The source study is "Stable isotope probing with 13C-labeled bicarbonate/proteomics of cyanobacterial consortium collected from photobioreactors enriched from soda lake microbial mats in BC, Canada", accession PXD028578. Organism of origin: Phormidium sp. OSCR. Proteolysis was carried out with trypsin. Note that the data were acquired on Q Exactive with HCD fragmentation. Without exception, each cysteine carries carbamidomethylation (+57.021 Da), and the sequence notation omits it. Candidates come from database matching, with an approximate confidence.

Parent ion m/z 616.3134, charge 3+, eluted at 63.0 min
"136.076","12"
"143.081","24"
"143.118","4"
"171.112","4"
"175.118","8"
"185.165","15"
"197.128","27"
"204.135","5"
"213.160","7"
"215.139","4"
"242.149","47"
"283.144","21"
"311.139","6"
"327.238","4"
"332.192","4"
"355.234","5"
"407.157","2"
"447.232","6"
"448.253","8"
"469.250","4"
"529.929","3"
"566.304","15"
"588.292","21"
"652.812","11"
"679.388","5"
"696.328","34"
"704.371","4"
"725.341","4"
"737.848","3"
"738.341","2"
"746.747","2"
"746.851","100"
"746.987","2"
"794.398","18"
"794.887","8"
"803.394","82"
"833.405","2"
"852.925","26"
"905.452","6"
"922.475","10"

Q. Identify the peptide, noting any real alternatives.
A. AAVLTSEGERESAVNSAR (0.99)

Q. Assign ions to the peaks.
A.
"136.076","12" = n/a
"143.081","24" = b2
"143.118","4" = internal-AV-CO
"171.112","4" = internal-AV
"175.118","8" = y1
"185.165","15" = internal-VL-CO
"197.128","27" = internal-LT-H2O
"204.135","5" = n/a
"213.160","7" = internal-VL
"215.139","4" = internal-LT
"242.149","47" = b3
"283.144","21" = n/a
"311.139","6" = n/a
"327.238","4" = a4
"332.192","4" = n/a
"355.234","5" = b4
"407.157","2" = n/a
"447.232","6" = y4
"448.253","8" = n/a
"469.250","4" = n/a
"529.929","3" = n/a
"566.304","15" = n/a
"588.292","21" = y11++
"652.812","11" = y12++
"679.388","5" = n/a
"696.328","34" = y13++
"704.371","4" = y7
"725.341","4" = n/a
"737.848","3" = y14-H2O++
"738.341","2" = y14-NH3++
"746.747","2" = n/a
"746.851","100" = y14++
"746.987","2" = n/a
"794.398","18" = n/a
"794.887","8" = y15-NH3++
"803.394","82" = y15++
"833.405","2" = y8
"852.925","26" = y16++
"905.452","6" = n/a
"922.475","10" = n/a

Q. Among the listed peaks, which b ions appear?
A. b2, b3 and b4.

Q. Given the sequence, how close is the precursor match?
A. The calculated m/z comes out at 616.3133, for an error of +0.2 ppm.